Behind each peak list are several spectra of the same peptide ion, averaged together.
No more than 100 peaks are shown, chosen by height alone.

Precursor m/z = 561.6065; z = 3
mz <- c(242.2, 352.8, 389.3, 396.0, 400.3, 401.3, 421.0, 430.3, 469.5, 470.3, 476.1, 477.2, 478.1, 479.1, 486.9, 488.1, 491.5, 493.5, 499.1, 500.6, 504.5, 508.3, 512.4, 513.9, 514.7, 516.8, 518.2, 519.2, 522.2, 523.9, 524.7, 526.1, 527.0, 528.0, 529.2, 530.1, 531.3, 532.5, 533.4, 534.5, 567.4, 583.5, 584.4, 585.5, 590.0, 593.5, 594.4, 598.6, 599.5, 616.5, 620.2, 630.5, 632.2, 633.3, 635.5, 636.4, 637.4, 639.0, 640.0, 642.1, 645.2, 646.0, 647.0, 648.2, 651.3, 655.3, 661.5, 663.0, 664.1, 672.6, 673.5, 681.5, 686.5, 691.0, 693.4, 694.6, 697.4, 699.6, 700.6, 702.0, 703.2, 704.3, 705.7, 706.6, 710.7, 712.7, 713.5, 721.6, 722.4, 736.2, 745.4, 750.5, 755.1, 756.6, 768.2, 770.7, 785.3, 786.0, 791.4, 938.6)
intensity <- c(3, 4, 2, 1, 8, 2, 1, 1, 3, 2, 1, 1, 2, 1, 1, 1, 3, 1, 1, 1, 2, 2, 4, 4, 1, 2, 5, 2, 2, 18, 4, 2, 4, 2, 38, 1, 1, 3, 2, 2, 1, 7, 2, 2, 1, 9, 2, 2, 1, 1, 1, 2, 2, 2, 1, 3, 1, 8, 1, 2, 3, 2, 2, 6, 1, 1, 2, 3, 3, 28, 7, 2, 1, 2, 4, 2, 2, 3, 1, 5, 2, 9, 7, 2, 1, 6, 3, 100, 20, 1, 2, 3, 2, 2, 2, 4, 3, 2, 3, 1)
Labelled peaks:
ion	m/z
y3+	400.3
y5+	704.3
y6+	791.4
y9++	583.5
y11++	721.6
y12+++	523.9
b2+	242.2
b6+	745.4
b12++	755.1
y6-H3PO4+	693.4
y10-H2O++	639.0
y11-H3PO4++	672.6
b10-H3PO4++	593.5
precursor-H3PO4+++	529.2
y3+ iso1	401.3
y6-H3PO4+ iso1	694.6
Leading candidate: LKFENIFSHS[+79.9663]PQR
Match confidence: 98%
Alternative assignments: -
Modified residues: phosphorylation on S10 | Formula: C73H112N21O23P | Calculated mass: 1681.7978 Da | Matched intensity: 54% | Backbone bonds with an ion: 8 of 12

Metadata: The sample derives from Plasmodium falciparum. Fragmentation by CID. Fragment m/z values are accurate only to about 0.5.